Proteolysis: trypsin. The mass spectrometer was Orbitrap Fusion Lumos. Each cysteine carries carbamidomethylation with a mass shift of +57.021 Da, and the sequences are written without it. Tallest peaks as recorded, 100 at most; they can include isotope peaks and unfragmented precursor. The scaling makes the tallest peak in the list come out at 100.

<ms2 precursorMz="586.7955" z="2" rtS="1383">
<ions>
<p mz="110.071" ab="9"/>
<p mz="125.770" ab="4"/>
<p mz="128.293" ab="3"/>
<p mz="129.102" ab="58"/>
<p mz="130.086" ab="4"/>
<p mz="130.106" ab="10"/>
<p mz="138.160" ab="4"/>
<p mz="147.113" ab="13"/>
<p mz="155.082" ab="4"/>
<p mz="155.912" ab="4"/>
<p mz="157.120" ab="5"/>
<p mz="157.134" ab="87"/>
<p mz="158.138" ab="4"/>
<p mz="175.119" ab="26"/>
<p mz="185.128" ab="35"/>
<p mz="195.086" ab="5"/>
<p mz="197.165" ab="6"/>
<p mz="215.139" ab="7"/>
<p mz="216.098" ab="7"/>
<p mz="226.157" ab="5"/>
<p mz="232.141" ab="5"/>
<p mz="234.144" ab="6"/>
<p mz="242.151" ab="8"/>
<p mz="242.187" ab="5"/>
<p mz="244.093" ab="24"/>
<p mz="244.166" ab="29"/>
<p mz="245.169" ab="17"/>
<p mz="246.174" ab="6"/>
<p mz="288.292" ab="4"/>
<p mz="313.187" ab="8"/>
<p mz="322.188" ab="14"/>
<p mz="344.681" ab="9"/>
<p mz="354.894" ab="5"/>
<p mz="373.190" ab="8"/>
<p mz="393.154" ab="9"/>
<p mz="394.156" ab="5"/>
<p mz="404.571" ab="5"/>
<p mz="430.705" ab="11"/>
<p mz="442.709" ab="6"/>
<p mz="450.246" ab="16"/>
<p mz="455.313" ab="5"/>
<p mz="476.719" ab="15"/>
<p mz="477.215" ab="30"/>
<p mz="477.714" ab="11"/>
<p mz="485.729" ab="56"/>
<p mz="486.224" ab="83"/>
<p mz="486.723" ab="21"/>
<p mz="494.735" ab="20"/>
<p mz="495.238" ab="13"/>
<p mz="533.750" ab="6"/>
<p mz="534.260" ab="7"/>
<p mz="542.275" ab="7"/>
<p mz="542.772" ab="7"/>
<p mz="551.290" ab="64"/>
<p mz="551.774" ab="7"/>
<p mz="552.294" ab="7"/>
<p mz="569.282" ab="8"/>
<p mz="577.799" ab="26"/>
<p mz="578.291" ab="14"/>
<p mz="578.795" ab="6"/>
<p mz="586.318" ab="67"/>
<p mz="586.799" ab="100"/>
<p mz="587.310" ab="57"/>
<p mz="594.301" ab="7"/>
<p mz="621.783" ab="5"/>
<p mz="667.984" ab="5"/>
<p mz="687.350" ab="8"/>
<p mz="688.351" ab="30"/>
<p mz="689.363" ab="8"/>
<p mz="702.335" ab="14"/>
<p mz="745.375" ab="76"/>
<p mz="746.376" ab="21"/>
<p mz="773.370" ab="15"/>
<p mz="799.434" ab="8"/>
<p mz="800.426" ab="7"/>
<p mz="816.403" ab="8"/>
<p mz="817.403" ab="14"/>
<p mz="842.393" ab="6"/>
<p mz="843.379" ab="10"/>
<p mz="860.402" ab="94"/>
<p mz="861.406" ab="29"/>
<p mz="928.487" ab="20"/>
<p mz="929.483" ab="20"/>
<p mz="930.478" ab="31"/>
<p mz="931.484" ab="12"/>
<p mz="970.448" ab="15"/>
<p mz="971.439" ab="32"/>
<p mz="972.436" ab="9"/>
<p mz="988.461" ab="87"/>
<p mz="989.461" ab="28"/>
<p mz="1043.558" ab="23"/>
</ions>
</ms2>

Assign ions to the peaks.
175.119 -> y1 +R; 322.188 -> y2 +F; 450.246 -> y3 +Q; 551.290 -> y4 +T; 688.351 -> y5 +H; 344.681 -> y5 2+; 745.375 -> y6 +G; 373.190 -> y6 2+; 860.402 -> y7 +D; 430.705 -> y7 2+; 988.461 -> y8 +Q; 494.735 -> y8 2+; 185.128 -> b2 +AL; 313.187 -> b3 +Q; 842.393 -> y7-H2O; 843.379 -> y7-NH3; 970.448 -> y8-H2O; 971.439 -> y8-NH3; 485.729 -> y8-H2O 2+; 486.224 -> y8-NH3 2+; 542.275 -> y9-H2O 2+; 157.134 -> a2; 195.086 -> int GH; 216.098 -> int QD-CO; 242.151 -> int LQ; 244.093 -> int QD; 110.071 -> imm(H); 158.138 -> a2 isotope; 486.723 -> y8-NH3 2+ isotope; 495.238 -> y8 2+ isotope; 542.772 -> y9-H2O 2+ isotope; 552.294 -> y4 isotope; 746.376 -> y6 isotope; 861.406 -> y7 isotope; 972.436 -> y8-NH3 isotope; 989.461 -> y8 isotope

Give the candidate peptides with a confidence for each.
ALQDGHTQFR
Confidence: firm

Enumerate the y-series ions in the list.
y1, y2, y3, y4, y5, y6, y7 and y8.

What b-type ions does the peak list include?
b2 and b3.